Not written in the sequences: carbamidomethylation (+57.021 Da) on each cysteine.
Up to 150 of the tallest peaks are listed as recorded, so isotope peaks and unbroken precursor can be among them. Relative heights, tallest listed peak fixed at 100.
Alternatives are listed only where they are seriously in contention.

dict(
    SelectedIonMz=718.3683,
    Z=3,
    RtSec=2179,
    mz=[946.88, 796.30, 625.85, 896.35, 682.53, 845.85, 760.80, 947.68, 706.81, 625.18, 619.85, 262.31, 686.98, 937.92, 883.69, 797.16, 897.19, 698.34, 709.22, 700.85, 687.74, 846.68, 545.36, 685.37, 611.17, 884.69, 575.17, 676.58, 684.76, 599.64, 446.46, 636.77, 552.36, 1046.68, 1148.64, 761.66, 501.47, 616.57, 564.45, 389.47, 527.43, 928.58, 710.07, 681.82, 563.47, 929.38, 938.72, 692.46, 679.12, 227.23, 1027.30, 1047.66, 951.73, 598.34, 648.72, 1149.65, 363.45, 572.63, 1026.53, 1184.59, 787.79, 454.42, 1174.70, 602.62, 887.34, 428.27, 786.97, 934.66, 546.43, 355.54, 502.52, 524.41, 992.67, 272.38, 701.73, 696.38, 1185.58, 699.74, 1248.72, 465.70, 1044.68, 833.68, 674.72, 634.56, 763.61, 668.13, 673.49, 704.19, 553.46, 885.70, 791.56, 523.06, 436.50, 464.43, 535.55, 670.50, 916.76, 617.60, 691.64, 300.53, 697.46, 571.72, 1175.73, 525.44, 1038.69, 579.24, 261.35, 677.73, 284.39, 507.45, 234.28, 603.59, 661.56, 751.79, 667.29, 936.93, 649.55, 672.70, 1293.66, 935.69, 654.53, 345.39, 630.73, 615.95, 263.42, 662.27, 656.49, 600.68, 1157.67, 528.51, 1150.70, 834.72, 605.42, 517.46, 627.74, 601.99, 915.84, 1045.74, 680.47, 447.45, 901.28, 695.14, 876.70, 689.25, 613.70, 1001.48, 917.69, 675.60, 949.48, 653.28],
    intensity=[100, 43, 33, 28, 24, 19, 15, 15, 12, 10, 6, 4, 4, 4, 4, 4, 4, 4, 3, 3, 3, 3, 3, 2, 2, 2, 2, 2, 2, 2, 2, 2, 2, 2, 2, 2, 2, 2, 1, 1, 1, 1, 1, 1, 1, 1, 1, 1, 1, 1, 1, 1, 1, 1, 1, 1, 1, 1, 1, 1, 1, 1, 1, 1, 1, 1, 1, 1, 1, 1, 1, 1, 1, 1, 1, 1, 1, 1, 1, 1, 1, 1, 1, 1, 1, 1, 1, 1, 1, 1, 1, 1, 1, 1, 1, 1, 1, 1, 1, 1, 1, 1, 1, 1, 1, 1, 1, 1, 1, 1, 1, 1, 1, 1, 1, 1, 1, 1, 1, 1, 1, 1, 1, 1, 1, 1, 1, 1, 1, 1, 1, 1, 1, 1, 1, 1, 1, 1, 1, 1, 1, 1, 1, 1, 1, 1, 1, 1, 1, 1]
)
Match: TCTTVAFTQVNSEDK[Label:13C(6)]GALAK[Label:13C(6)] 0.90
Chemical formula: C78[13C]12H149N25O33S
Calculated monoisotopic mass: 2152.0873 Da
Explained intensity: 48%
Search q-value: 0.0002
Order not shown by the fragments: T1-C2, T8-K20
Peaks accounted for:
262.31 → b2
545.36 → b5-H2O
546.43 → b5-H2O iso1
686.98 → y13++
760.80 → y14++
796.30 → y15++
845.85 → y16++
896.35 → y17++
946.88 → y18++

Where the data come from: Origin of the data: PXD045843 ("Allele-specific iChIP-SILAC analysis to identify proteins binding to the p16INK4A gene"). Sample source (organism): Homo sapiens. Conditions of this sample: strain: HCT116; material: cells; treatment: anti-FLAG immunoprecipitation (iChIP of p16INK4A locus). Digested with trypsin. The mass spectrometer used was LTQ Orbitrap Velos, with CID as the fragmentation method. Fragment tolerance: 0.5 m/z.